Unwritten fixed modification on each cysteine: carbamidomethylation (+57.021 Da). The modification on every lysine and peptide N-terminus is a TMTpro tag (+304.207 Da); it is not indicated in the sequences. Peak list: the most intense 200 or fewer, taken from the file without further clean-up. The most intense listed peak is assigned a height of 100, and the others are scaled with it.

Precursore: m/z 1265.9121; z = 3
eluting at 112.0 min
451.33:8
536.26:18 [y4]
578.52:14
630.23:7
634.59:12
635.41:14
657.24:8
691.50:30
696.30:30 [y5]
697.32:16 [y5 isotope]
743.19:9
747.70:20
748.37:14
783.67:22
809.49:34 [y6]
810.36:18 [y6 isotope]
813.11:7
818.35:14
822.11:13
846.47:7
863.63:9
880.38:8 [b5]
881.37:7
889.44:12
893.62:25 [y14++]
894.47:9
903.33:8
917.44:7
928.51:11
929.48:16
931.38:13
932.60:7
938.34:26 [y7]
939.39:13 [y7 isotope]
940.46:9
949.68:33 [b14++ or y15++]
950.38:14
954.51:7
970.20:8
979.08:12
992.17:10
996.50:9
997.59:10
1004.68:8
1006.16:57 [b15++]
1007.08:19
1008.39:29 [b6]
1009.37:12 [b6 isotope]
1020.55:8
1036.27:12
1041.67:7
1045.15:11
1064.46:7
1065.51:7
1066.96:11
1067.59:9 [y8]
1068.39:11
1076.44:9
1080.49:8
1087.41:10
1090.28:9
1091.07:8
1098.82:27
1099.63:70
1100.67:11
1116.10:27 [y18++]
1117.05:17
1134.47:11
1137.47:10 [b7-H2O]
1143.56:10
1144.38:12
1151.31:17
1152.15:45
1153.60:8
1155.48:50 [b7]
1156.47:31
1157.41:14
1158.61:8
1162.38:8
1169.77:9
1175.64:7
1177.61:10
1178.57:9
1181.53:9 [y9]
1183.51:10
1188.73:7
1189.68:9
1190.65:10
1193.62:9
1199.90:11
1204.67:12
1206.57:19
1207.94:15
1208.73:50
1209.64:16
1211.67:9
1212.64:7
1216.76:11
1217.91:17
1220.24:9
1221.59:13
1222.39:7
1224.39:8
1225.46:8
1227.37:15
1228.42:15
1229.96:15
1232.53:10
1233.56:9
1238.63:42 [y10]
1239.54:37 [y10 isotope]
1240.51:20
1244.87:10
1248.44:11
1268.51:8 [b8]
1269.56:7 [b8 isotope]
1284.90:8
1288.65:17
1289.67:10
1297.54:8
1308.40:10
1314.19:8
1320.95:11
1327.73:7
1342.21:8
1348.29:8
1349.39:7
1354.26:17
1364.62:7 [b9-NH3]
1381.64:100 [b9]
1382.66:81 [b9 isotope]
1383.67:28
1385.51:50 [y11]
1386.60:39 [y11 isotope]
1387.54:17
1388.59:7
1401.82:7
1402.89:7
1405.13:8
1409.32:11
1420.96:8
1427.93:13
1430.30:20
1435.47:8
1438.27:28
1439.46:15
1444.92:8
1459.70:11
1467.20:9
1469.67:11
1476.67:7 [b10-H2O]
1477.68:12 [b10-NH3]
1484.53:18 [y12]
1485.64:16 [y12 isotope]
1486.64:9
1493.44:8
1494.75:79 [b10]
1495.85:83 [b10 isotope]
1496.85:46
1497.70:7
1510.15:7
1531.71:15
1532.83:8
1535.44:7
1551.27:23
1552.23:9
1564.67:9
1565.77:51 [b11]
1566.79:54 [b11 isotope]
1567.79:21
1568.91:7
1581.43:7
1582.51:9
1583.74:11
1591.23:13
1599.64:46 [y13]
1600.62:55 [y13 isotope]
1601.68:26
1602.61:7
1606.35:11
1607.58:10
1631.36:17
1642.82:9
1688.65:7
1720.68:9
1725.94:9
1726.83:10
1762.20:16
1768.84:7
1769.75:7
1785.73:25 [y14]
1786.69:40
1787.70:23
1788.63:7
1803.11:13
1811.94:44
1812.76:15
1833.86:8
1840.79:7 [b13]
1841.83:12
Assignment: SEEDDQFIILACDGIWDVM[Oxidation]GNEELCDFVR
Match probability: 99%
Lower-ranked matches: none
Modifications: oxidation on M19; Calculated mass: 3794.7075 Da; Explained intensity: 38%; Backbone bonds with an ion: 19 of 28; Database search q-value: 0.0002; Source protein: Protein phosphatase 1A (PPM1A, P35813); Species: Homo sapiens; Order not shown by the fragments: S1-D5, C12-D13, G14-I15, D26-R29

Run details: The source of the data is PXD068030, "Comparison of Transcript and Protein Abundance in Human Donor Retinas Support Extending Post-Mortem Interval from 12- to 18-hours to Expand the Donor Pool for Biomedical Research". The sample was obtained from Homo sapiens. Sample conditions: material: retina (macular punch inferior to fovea); mixed in multiplex: post-mortem interval 12 h and 18 h, 7 donors; fraction: high pH fraction 21% acetonitrile. The peptides come from proteins digested with trypsin. The measurements used Orbitrap Eclipse as the mass spectrometer and CID for fragmentation. Fragment tolerance: 0.5 m/z.